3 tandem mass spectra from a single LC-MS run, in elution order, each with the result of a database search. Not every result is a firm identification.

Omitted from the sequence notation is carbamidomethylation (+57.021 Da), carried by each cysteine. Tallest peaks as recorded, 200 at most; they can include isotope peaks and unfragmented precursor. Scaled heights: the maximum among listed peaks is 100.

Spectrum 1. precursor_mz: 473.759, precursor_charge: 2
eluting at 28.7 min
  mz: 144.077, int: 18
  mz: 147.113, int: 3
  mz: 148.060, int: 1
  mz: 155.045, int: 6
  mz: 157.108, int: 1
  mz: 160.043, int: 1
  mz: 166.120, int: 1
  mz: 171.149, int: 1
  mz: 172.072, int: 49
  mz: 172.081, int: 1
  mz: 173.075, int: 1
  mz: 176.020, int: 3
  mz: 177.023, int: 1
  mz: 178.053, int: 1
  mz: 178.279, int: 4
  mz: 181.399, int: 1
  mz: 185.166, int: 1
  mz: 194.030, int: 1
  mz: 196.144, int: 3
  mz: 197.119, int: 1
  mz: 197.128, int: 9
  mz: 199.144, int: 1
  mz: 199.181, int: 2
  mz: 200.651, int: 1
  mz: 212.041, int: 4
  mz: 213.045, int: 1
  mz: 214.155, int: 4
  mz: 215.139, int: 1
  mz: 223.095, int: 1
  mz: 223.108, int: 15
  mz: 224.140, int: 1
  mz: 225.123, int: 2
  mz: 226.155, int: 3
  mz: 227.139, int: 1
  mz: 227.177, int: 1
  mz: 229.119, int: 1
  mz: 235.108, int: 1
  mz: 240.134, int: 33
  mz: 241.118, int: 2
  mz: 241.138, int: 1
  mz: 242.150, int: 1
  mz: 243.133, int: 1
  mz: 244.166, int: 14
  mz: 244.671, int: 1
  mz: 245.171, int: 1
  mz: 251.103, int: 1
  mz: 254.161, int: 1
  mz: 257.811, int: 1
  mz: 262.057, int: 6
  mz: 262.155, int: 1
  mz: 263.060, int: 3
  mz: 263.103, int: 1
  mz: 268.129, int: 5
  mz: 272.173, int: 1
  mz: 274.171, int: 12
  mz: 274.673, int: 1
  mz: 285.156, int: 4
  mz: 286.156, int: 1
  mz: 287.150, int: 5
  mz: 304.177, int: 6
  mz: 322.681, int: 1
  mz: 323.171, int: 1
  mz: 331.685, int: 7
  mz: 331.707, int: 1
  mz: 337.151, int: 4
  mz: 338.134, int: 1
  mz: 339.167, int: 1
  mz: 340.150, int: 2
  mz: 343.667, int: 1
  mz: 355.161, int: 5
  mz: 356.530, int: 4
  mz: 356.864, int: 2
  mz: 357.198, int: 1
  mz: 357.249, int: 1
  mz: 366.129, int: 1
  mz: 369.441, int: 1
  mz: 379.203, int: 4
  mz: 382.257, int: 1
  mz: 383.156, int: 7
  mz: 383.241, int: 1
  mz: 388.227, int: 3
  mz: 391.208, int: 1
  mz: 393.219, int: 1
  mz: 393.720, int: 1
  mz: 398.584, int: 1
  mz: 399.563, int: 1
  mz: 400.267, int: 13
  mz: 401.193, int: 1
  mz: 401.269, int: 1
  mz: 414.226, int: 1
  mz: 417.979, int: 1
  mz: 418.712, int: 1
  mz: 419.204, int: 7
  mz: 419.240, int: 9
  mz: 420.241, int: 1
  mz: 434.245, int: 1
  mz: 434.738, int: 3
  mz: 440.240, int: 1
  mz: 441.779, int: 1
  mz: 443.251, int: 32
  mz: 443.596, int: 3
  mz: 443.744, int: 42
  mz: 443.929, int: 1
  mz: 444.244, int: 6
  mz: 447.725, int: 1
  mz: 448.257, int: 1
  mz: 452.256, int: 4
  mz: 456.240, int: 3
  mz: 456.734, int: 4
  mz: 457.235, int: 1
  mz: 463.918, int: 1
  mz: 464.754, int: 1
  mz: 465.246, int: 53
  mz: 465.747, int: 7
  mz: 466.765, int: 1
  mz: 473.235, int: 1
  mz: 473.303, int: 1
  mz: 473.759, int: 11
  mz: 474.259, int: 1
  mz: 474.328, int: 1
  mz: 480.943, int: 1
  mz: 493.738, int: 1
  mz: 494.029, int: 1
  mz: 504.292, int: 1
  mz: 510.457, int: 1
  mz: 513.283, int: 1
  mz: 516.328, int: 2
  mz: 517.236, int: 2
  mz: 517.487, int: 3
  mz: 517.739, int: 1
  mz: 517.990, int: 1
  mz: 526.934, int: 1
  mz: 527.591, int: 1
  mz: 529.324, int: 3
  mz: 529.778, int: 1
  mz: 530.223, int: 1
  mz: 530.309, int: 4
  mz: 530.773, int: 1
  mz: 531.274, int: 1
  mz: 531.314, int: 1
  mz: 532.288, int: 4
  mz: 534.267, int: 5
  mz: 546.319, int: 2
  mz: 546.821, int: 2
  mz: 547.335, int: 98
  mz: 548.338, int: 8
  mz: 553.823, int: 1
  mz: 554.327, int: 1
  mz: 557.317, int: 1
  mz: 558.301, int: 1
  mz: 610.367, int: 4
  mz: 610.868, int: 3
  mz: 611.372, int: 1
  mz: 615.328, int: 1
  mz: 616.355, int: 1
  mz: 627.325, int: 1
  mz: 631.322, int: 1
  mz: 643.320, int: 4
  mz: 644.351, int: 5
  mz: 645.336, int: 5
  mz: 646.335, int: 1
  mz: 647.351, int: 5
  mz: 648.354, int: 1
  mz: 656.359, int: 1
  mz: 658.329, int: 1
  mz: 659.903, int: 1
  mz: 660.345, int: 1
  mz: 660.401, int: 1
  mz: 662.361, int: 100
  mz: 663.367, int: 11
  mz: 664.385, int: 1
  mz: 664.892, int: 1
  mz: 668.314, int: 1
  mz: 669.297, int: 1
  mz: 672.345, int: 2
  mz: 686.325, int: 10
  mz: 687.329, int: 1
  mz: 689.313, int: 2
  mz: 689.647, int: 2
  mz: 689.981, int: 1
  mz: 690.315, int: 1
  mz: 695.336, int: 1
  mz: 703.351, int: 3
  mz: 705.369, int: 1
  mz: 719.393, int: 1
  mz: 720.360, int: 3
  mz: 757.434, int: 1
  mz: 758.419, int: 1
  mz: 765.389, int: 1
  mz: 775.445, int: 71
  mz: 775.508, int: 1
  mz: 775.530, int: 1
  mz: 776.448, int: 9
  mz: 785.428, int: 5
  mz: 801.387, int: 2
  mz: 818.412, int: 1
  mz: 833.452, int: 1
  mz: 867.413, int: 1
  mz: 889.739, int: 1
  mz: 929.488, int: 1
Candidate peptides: not identified

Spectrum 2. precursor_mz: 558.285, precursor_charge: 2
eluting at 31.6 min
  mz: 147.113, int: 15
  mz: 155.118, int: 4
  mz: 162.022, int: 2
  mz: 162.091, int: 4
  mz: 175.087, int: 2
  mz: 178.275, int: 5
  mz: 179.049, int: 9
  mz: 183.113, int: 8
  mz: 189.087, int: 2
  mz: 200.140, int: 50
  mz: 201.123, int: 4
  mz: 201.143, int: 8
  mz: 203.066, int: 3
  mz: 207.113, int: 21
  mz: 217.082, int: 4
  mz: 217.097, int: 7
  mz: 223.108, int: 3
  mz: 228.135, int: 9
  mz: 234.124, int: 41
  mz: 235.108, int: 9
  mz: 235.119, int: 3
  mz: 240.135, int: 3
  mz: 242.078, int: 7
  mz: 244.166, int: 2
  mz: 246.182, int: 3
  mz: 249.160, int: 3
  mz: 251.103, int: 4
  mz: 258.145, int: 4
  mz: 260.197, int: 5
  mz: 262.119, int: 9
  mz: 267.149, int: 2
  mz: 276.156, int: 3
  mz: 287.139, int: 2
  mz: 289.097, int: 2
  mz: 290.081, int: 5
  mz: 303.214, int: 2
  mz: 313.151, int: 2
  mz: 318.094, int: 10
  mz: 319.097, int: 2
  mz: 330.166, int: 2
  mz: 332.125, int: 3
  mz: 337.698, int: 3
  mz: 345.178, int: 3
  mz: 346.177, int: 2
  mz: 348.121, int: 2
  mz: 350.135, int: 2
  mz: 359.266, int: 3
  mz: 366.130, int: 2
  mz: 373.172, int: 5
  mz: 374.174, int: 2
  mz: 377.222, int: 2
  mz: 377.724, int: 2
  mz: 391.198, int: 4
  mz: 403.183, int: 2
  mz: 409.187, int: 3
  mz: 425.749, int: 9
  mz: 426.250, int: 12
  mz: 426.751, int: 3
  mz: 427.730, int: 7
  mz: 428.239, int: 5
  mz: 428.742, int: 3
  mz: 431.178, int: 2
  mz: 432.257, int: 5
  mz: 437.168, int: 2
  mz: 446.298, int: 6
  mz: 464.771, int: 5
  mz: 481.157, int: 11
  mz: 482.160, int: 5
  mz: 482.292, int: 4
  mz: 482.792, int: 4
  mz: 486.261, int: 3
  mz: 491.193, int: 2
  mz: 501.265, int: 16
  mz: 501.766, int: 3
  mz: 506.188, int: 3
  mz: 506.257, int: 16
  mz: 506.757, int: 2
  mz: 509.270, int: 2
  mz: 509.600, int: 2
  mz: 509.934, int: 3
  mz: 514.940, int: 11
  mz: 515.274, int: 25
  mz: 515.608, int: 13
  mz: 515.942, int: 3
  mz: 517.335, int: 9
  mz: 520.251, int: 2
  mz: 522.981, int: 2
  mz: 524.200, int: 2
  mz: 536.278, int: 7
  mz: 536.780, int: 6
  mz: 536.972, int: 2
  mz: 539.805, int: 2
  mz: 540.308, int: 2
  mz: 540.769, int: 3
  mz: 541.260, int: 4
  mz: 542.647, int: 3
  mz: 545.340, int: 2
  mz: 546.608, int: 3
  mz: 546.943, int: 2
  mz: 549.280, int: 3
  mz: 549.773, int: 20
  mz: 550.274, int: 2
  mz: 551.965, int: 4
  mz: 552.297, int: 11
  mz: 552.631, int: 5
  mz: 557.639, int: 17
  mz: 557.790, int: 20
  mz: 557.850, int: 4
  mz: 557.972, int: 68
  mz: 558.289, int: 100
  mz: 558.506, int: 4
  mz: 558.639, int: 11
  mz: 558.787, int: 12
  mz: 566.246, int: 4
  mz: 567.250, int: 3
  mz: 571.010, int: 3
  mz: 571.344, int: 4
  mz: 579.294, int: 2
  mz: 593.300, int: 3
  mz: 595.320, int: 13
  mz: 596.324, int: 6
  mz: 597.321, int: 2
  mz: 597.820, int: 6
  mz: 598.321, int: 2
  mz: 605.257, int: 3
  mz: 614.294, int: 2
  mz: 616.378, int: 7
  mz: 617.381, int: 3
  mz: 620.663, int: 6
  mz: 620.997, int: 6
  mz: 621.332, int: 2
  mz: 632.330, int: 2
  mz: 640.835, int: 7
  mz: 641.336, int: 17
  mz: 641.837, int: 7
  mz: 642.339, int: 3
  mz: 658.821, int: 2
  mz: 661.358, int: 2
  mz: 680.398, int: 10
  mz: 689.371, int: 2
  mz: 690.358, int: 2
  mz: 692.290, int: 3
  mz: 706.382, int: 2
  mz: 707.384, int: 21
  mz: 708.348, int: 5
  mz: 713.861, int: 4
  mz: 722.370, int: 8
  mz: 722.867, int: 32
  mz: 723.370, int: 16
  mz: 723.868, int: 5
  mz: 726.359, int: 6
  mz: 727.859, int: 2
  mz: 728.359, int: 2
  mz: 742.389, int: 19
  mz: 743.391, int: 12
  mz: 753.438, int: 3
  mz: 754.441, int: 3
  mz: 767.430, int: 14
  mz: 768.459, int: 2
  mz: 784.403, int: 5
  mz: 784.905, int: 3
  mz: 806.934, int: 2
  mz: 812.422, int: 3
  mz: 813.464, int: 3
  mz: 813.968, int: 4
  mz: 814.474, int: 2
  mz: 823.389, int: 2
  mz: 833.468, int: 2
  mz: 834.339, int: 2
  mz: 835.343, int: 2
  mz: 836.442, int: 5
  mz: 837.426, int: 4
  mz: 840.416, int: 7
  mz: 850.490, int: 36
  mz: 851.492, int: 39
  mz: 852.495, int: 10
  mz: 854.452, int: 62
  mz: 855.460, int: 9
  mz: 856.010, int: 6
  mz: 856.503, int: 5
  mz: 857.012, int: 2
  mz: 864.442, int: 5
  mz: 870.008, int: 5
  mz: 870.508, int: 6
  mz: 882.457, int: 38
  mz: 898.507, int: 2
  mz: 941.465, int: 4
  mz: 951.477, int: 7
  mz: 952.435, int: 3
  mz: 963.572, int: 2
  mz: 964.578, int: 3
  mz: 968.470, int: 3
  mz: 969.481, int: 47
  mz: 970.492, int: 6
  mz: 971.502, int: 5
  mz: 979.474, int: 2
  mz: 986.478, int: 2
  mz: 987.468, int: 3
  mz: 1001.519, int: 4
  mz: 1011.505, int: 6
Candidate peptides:
* NFFGRAFEK (toss-up, 50%)
Explained peaks: 147.113 [y1], 276.156 [y2], 707.384 [y6], 854.452 [y7], 427.730 [y7^2+], 1001.519 [y8], 501.265 [y8^2+], 262.119 [b2], 409.187 [b3], 840.416 [b7], 258.145 [y2-18], 689.371 [y6-18], 690.358 [y6-17], 836.442 [y7-18], 837.426 [y7-17], 823.389 [b7-17], 952.435 [b8-17], 234.124 [a2], 812.422 [a7], 549.280 [prec-18^2+], 549.773 [prec-17^2+], 558.289 [prec^2+], 501.766 [y8^2+ isotope], 550.274 [prec-17^2+ isotope], 558.787 [prec^2+ isotope], 855.460 [y7 isotope]
Apparently also in the isolation window: FSDSYASVIK, 2+, precursor 558.78. Ions: 235.108 [b2], 260.197 [y2], 350.135 [b3], 359.266 [y3], 437.168 [b4], 446.298 [y4], 517.335 [y5], 680.398 [y6], 767.430 [y7], 882.457 [y8]

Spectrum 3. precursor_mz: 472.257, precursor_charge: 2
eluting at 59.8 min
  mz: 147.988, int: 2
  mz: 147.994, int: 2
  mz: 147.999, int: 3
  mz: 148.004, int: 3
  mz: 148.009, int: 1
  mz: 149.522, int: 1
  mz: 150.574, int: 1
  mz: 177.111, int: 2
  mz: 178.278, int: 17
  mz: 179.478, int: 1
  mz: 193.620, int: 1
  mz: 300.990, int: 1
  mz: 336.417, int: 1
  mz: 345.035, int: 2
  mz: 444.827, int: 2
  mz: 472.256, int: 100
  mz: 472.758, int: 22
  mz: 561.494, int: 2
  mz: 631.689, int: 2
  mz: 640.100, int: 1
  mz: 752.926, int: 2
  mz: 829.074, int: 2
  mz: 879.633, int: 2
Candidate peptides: no reliable match

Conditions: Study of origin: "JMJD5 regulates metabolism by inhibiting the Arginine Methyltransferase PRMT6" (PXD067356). The study covers Homo sapiens and Mus musculus. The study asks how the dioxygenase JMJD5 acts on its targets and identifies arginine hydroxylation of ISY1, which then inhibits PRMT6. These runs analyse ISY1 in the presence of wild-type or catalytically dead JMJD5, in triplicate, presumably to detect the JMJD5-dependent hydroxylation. Recorded for this sample: genotype: JMJD5 catalytically dead mutant. Proteins were proteolysed with trypsin. Instrument: Orbitrap Fusion Lumos (fragmentation by HCD).